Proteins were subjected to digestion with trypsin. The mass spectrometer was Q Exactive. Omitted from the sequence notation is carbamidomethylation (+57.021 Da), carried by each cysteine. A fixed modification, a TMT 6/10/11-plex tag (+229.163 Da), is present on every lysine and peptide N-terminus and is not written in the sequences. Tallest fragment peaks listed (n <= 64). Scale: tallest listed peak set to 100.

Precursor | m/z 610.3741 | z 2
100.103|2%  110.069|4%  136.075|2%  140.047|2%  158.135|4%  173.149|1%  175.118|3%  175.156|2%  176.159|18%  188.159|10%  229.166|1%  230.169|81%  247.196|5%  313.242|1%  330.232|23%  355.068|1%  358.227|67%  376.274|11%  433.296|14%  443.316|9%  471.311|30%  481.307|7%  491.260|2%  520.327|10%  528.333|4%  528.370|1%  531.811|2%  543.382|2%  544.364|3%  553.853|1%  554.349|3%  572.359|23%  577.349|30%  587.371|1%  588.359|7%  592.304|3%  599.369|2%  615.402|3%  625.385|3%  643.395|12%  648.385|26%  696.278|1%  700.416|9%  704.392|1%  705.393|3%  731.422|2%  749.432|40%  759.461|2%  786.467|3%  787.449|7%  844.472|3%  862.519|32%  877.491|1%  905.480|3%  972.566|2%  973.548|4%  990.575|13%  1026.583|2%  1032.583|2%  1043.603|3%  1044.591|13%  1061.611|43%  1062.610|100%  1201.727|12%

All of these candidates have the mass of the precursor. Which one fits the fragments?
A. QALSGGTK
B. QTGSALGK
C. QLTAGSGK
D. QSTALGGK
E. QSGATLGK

Answer C: QLTAGSGK. Matched b and y fragment ions: 4 for A, 6 for B, 14 for C, 6 for D and 6 for E.

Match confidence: 0.99
Peak identities: whole tag 230.169, a_1 330.232, b_1 358.227, y_1 376.274, y_2 433.296, a_2 443.316, b_2 471.311, y_3 520.327, a_3 544.364, b_3-H2O 554.349, b_3 572.359, y_4 577.349, a_4 615.402, b_4-H2O 625.385, b_4 643.395, y_5 648.385, b_5 700.416, y_6-H2O 731.422, y_6 749.432, b_6 787.449, b_7 844.472, y_7 862.519